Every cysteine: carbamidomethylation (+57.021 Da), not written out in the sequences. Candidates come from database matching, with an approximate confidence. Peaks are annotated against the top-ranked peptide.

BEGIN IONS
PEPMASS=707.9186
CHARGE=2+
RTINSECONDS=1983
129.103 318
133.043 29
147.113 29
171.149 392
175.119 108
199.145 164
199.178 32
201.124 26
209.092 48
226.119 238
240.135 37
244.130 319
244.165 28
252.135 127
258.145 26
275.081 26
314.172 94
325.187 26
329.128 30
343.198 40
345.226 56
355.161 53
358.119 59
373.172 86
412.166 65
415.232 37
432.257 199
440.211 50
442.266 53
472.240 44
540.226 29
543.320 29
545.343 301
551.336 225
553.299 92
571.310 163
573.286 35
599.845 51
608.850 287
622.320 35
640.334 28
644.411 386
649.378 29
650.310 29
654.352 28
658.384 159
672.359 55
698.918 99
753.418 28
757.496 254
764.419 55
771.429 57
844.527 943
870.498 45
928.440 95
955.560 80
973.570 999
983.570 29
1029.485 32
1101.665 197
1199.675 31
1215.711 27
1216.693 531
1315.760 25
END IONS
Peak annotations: 175.119 [y_1]; 345.226 [y_3]; 432.257 [y_4]; 545.343 [y_5]; 644.411 [y_6]; 757.496 [y_7]; 844.527 [y_8]; 973.570 [y_9]; 1101.665 [y_10]; 551.336 [y_10^2+]; 1216.693 [y_11]; 608.850 [y_11^2+]; 1315.760 [y_12]; 658.384 [y_12^2+]; 199.145 [b_2]; 314.172 [b_3]; 442.266 [b_4]; 571.310 [b_5]; 771.429 [b_7]; 870.498 [b_8]; 415.232 [y_4-NH3]; 955.560 [y_9-H2O]; 1199.675 [y_11-NH3]; 599.845 [y_11-H2O^2+]; 649.378 [y_12-H2O^2+]; 553.299 [b_5-H2O]; 640.334 [b_6-H2O]; 753.418 [b_7-H2O]; 171.149 [a_2]; 698.918 [p-H2O^2+]; 201.124 [int. SL]; 240.135 [int. KE-H2O]; 244.130 [int. N(deam)K]; 258.145 [int. KE]; 343.198 [int. VN(deam)K]; 355.161 [int. N(deam)KE-H2O]; 373.172 [int. N(deam)KE]; 472.240 [int. VN(deam)KE]
Peptide call: VVN(deam)KESLVISGLR
Match probability: 99%
Modified residues: deamidation on N3
Chemical formula: C62H111N17O20
Bond coverage: 11 of 12
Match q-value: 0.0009
Protein: Insulin receptor (INSR, P06213)
Protein positions: 801-813
Observed mass: 1413.823 Da

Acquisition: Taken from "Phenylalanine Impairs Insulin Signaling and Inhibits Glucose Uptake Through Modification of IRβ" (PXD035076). This one is from Homo sapiens. Sample conditions: strain: HepG2; material: cells; genotype: ectopic expression of FLAG-tagged insulin receptor; extract: anti-FLAG immunoprecipitation of insulin receptor, on-bead trypsin digest. Proteins were subjected to digestion with trypsin. For these measurements the instrument was Orbitrap Fusion Lumos and fragmentation was done by HCD.